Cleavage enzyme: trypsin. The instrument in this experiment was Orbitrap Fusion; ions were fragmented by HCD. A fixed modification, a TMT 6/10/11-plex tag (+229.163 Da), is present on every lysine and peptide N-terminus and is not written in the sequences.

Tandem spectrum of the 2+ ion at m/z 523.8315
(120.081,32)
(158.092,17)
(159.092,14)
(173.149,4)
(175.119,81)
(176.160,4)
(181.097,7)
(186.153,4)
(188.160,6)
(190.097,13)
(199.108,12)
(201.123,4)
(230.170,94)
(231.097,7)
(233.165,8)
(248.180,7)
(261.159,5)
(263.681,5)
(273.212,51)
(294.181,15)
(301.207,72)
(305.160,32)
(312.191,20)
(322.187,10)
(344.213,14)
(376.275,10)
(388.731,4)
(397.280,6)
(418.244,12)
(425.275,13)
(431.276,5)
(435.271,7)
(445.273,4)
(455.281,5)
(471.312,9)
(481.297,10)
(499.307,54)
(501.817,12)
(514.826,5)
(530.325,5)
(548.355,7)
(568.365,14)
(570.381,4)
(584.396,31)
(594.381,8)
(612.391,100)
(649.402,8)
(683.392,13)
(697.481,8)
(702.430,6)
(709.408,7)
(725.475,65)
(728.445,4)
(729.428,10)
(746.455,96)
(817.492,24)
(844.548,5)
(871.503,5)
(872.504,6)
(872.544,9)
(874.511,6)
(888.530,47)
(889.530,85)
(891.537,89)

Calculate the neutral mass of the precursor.
Neutral mass: 1045.648 Da; formula: (m/z − 1.00728) × 2.

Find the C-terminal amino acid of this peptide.
Arginine, symbol R.

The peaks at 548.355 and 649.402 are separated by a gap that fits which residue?
Observed 101.047, residue mass 101.048, matched to threonine (T).

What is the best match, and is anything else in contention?
APTILFR, confident

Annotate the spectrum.
175.119 [y1] | 322.187 [y2] | 435.271 [y3] | 548.355 [y4] | 649.402 [y5] | 746.455 [y6] | 301.207 [b1] | 499.307 [b3] | 612.391 [b4] | 725.475 [b5] | 872.544 [b6] | 158.092 [y1-NH3] | 305.160 [y2-NH3] | 418.244 [y3-NH3] | 728.445 [y6-H2O] | 729.428 [y6-NH3] | 481.297 [b3-H2O] | 594.381 [b4-H2O] | 273.212 [a1] | 471.312 [a3] | 584.396 [a4] | 697.481 [a5] | 844.548 [a6] | 514.826 [precursor-H2O^2] | 181.097 [internal-PT-H2O] | 199.108 [internal-PT] | 233.165 [internal-LF-CO] | 261.159 [internal-LF] | 294.181 [internal-PTI-H2O] | 312.191 [internal-PTI] | 425.275 [internal-PTIL] | 120.081 [immonium F] | 230.170 [tag ion]

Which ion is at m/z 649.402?
At m/z 649.402 the ion is y5, which denotes the last 5 residues (TILFR), charge 1+.

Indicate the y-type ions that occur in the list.
y1, y2, y3, y4, y5 and y6.

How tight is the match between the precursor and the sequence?
Calculated m/z: 523.8316; error: -0.2 ppm.